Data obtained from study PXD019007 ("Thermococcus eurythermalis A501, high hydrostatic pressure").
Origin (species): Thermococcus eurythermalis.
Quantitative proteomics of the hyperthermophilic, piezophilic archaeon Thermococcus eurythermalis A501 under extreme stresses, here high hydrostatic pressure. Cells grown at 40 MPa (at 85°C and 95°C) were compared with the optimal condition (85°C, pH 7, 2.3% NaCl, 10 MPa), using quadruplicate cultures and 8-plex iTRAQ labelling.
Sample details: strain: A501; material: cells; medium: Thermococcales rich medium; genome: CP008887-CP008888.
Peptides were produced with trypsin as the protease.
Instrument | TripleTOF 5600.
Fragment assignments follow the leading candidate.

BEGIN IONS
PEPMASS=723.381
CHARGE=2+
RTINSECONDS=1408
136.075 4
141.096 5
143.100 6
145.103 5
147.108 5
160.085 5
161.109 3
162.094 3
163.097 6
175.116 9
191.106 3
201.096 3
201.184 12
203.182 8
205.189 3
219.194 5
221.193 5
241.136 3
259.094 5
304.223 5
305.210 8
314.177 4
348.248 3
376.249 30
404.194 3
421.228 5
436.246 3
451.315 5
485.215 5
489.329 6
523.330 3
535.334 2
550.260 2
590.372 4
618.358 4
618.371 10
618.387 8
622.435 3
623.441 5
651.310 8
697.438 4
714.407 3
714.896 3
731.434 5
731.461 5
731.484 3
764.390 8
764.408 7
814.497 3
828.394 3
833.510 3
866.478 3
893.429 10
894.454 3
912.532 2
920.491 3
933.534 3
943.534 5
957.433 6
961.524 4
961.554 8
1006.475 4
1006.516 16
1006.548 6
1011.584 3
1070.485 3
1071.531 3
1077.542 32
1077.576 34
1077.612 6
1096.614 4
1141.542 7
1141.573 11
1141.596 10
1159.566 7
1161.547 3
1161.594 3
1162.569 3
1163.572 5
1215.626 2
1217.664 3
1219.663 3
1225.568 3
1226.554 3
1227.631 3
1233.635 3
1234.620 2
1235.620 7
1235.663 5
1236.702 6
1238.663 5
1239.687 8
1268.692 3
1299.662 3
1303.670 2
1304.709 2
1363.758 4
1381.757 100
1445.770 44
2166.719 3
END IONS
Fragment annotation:
y1 +R 175.116
y3 +YM[+15.9949] 485.215
y6 +ITE 828.394
y7 +E 957.433
b1 +[+304.2054]-A 376.249
b2 +L 489.329
b3 +E 618.371
b4 +I 731.461
b6 +TE 961.554
y4-CH4SO 550.260
y5-CH4SO 651.310
y6-CH4SO 764.390
y7-CH4SO 893.429
y8-CH4SO 1006.516
b5-H2O 814.497
b6-H2O 943.534
a3 590.372
imm(Y) 136.075
intact tag 305.210
Call: [+304.2054]-ALEITEYM[+15.9949]R
Probability correct: 90%
Molecular formula: C56[13C]7H104N15[15N]O20S
Calculated mass: 1444.7539 Da
Bonds covered: 6 of 8
Protein's organism: Thermococcus eurythermalis
Order taken from the database: T5-E6, Y7-M8